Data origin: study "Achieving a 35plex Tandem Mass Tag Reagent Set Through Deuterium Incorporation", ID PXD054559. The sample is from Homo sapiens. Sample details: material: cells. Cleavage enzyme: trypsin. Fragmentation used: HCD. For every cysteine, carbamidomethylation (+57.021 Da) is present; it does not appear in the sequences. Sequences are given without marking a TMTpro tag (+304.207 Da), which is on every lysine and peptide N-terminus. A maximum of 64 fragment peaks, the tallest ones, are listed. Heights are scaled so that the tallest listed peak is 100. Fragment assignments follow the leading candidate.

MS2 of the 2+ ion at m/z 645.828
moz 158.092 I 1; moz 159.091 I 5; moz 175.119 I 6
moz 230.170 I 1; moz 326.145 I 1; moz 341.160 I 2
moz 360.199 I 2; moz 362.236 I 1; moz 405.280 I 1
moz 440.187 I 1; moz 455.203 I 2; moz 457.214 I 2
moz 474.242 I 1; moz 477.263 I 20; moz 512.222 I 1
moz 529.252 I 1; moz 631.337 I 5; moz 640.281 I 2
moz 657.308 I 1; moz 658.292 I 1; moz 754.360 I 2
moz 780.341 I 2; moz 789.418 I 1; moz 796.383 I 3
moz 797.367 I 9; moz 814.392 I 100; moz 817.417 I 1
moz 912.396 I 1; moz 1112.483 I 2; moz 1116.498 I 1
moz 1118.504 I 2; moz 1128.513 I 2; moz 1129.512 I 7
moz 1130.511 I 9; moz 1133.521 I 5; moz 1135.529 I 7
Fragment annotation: 175.12: y1, 360.20: y3, 474.24: y4, 814.39: y7, 362.24: b1, 477.26: b2, 631.34: b4, 817.42: b5, 158.09: y1-NH3, 457.21: y4-NH3, 797.37: y7-NH3, 912.40: y8-NH3, 789.42: a5, 341.16: PGW internal, 455.20: PGWN internal, 512.22: PGWNG internal, 640.28: PGWNGQ internal, 159.09: imm(W)
Peptide candidates:
1) GDPGWNGQR 99%
Intensity explained: 76% | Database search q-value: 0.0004 | Measured neutral mass: 1289.641 Da | Residues the ladder does not order: P3-G4, G7-Q8